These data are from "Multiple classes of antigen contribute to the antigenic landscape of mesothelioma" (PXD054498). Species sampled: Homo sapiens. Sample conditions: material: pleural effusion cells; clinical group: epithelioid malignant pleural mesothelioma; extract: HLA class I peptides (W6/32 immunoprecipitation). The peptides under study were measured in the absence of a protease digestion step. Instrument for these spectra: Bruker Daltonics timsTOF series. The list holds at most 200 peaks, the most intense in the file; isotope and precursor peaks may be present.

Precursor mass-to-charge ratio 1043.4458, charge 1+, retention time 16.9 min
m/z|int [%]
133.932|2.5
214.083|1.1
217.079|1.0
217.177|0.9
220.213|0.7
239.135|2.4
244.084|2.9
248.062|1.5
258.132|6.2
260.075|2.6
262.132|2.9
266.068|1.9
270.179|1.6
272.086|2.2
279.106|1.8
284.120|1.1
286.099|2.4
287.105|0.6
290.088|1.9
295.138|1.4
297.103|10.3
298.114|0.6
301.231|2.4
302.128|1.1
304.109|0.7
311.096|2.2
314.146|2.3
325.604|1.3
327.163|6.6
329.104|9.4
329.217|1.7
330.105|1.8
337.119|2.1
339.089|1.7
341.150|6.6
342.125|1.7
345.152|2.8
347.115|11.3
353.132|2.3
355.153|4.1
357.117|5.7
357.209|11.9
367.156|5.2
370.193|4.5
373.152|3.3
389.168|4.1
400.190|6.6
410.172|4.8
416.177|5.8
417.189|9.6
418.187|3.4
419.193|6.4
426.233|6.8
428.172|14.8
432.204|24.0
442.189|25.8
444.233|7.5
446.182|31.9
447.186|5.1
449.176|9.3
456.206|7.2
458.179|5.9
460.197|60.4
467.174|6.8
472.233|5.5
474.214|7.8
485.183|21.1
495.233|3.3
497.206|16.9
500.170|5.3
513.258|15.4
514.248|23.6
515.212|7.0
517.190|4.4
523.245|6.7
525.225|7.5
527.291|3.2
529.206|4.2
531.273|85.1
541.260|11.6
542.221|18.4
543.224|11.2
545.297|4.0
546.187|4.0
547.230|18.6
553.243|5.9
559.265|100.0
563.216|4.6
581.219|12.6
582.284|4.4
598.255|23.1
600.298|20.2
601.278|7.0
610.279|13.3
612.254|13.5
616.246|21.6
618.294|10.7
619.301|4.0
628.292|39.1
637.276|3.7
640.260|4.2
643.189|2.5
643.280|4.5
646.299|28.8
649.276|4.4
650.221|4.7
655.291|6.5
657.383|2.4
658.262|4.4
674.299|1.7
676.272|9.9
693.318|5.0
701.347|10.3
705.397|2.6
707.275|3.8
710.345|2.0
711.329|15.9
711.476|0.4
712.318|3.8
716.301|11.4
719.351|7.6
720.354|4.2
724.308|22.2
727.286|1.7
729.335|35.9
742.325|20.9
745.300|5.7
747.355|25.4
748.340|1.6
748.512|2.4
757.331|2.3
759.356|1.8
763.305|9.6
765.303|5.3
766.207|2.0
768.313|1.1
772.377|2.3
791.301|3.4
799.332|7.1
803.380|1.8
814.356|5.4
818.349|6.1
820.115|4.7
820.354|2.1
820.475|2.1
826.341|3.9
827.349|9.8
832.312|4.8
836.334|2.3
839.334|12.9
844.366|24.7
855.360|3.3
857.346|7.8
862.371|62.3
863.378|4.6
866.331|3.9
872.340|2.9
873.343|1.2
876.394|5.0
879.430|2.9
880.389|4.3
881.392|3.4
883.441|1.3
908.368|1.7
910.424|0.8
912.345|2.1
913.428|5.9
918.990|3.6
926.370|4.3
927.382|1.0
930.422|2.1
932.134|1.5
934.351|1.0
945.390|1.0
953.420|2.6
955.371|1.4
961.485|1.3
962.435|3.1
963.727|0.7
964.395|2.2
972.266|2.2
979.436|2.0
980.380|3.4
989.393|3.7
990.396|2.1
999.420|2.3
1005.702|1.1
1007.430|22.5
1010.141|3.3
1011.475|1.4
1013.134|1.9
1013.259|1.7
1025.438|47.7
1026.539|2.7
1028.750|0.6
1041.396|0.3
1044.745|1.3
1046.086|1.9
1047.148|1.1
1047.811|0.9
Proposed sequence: VSDSGISTDY (confidence 99%)
Formula: C43H66N10O20; Mass error: -6.7 ppm; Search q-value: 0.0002; From protein: Erythropoietin receptor (EPOR, P19235); Position in protein: 459-468; Order not shown by the fragments: V1-S2
Fragment assignments:
ion	m/z
internal TD	217.079
internal STD-18	286.099
internal STD-18 M+1	287.105
y2	297.103
b3	302.128
internal STD	304.109
internal SDSG	347.115
b4	389.168
internal ISTD	417.189
a5	418.187
b5-18	428.172
b5	446.182
b5 M+1	447.186
y4-18	467.174
y4	485.183
a6	531.273
b6-18	541.260
b6	559.265
y5	598.255
b7-18	628.292
y6-18	637.276
b7	646.299
y6	655.291
a8	719.351
a8 M+1	720.354
y7-18	724.308
b8-18	729.335
y7	742.325
b8	747.355
y8-18	839.334
b9-18	844.366
y8	857.346
b9	862.371
b9 M+1	863.378
y9-18	926.370
y9-18 M+1	927.382
p-18	1025.438